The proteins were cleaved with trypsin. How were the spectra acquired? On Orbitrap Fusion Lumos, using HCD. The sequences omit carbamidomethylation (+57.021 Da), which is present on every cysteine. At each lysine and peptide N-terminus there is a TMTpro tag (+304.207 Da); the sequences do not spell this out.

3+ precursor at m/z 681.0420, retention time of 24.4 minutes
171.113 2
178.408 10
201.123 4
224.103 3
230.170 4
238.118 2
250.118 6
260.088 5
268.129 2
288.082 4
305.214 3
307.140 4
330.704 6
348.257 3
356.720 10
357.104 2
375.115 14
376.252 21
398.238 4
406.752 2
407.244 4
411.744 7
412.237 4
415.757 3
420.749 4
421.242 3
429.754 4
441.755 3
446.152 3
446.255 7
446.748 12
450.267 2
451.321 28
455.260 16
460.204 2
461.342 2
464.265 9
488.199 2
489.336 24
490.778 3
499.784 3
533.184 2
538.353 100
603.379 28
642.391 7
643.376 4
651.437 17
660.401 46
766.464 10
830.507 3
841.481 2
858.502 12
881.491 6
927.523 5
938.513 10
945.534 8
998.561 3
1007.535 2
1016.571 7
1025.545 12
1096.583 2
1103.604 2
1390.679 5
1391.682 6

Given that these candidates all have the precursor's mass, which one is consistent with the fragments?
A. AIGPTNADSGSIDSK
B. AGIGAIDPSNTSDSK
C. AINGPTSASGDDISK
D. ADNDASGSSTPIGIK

AINGPTSASGDDISK, listed as C. How many b and y ions does each candidate match? 6 for A, 4 for B, 17 for C and 2 for D.

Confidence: firm, 99%
What each peak is: y(2) = 538.353 | b(4) = 660.401 | b(3) = 603.379 | y(1) = 451.321 | b(2) = 489.336 | b(1) = 376.252 | y(3) = 651.437 | internal-SGDD = 375.115 | y(7) = 1025.545 | b(6) = 858.502 | y(6) = 938.513 | y(4) = 766.464 | b(7) = 945.534 | b(8) = 1016.571 | b(4)-18 = 642.391 | y(5) = 881.491 | b(12)+i = 1391.682 | b(7)-18 = 927.523 | b(12) = 1390.679 | internal-SGD = 260.088 | b(4)-17 = 643.376 | internal-IS = 201.123 | internal-GDD = 288.082 | b(8)-18 = 998.561 | intact tag = 305.214 | a(1) = 348.257 | a(6) = 830.507 | b(6)-17 = 841.481 | y(7)-18 = 1007.535 | a(2) = 461.342 | y(8) = 1096.583 | b(9) = 1103.604